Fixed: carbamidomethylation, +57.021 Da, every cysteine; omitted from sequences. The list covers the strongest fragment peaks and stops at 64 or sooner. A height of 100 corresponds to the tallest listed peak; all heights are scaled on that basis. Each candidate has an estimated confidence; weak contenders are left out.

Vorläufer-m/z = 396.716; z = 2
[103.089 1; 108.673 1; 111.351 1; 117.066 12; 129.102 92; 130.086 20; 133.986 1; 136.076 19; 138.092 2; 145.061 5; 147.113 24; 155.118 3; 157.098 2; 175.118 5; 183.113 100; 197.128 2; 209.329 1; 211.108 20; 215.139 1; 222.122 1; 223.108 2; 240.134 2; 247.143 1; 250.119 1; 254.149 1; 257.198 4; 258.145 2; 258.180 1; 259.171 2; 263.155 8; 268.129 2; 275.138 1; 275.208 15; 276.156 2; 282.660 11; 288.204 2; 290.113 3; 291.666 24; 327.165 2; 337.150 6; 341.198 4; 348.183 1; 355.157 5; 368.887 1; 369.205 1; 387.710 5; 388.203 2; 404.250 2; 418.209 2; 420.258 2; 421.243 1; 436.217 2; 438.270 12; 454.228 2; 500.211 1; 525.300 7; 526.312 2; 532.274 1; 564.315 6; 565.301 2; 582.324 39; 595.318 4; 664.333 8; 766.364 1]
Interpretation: [-17.0265]-QVGSYKK [confident]
Modified residues: cyclisation to pyroglutamate on the N-terminus
Elemental formula: C36H57N9O11
Theoretical neutral mass: 791.4178 Da
Explained intensity: 88%
Bond coverage: 6 of 6
From protein: Interleukin enhancer-binding factor 2 (ILF2, Q12905)
Residues: 104-110
Measured neutral mass: 791.417 Da
Annotated peaks: int. GS-CO = 117.066, y1-H2O = 129.102, y1-NH3 = 130.086, imm. Y = 136.076, int. GS = 145.061, y1 = 147.113, int. VG = 157.098, a2 = 183.113, b2 = 211.108, a3 = 240.134, b3-H2O = 250.119, y4-H2O++ = 254.149, y2-H2O = 257.198, y2-NH3 = 258.180, y4++ = 263.155, b3 = 268.129, y2 = 275.208, y5-H2O++ = 282.660, y5++ = 291.666, a4 = 327.165, b4-H2O = 337.150, y6++ = 341.198, b4 = 355.157, precursor-H2O++ = 387.710, precursor-NH3++ = 388.203, y3-H2O = 420.258, y3-NH3 = 421.243, int. GSYK = 436.217, y3 = 438.270, b5-H2O = 500.211, y4 = 525.300, y5-H2O = 564.315, y5-NH3 = 565.301, y5 = 582.324

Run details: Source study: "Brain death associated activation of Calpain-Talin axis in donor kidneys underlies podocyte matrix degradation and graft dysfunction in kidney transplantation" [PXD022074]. The material is from Homo sapiens. Conditions of this sample: run type: fraction series; material: kidney cortex biopsy, pooled; fraction: gel slice 15. Digest: trypsin. Measurements were performed with Q Exactive HF as the instrument.